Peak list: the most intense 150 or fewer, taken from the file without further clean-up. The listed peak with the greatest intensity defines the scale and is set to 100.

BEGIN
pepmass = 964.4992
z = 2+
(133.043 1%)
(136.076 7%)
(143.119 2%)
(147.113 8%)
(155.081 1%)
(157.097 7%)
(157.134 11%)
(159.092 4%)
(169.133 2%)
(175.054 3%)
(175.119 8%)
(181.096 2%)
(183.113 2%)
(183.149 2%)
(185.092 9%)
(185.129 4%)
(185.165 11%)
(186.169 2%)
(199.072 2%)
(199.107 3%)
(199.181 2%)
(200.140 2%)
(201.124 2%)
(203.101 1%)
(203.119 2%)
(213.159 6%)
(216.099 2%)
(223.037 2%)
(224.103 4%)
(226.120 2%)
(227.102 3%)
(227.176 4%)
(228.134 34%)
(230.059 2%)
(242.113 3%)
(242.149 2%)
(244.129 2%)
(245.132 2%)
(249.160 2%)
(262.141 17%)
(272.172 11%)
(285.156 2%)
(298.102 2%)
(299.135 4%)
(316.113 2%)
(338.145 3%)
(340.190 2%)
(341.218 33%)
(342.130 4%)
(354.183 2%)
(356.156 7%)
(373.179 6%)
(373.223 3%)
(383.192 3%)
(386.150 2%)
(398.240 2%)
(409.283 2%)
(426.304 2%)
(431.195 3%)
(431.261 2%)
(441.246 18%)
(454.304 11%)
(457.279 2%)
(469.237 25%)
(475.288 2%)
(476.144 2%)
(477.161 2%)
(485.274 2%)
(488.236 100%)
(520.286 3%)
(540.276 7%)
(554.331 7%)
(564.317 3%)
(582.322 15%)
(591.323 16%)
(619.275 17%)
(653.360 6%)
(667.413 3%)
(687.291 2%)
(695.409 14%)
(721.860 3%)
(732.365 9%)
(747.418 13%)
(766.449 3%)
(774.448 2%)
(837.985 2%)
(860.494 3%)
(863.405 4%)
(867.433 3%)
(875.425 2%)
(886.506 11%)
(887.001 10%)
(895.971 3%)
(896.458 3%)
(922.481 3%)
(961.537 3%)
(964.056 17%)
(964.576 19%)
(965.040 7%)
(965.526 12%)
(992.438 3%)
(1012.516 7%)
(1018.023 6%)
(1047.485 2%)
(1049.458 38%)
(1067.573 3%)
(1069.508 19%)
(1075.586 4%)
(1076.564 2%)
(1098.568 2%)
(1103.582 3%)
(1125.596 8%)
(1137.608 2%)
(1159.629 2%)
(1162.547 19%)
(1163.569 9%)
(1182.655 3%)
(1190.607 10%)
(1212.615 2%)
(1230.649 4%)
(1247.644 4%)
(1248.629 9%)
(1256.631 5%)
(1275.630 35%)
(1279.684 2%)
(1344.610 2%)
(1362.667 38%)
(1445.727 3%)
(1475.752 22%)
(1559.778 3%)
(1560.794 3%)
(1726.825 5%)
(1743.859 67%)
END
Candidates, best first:
1. ALPSGGGILLGEMLMPEDK [0.99]
Mods: none; Chemical formula: C84H142N20O27S2; Mass error: +2.3 ppm; Intensity explained: 50%; Bonds covered: 14 of 18; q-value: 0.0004; Order taken from the database: A1-L2, P3-S4, P16-E17
Annotation: y4 (488.236); y17 (1743.859); y9 (1049.458); y11 (1275.630); int. GGI (228.134); int. GGIL (341.218); int. PSGGGI (469.237); y10 (1162.547); y5 (619.275); y2 (262.141); a2 (157.134); int. PS (185.092); y6 (732.365); y1 (147.113); b7 (540.276); int. PSGGG (356.156); int. PS-CO (157.097); b8 (653.360); y17-NH3 (1726.825); b2 (185.129); int. PED (342.130); y7 (863.405); int. IL (227.176); int. PSG-H2O (224.103); int. PSGG (299.135); int. PE (227.102); int. PE-CO (199.107); int. PSG (242.113); y15 (1559.778); y8 (992.438); y13 (1445.727); b9 (766.449); int. LGEM (431.195); y15 isotope (1560.794); int. IL-CO (199.181); y2-H2O (244.129); int. GGGI (285.156); int. ML (245.132)

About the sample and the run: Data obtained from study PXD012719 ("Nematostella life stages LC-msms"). The origin of the sample is Nematostella vectensis. Digestion of the proteins employed trypsin. Tandem mass spectra were obtained on Q Exactive. Where isotope peaks gave a fragment's charge, it was converted to its singly charged m/z.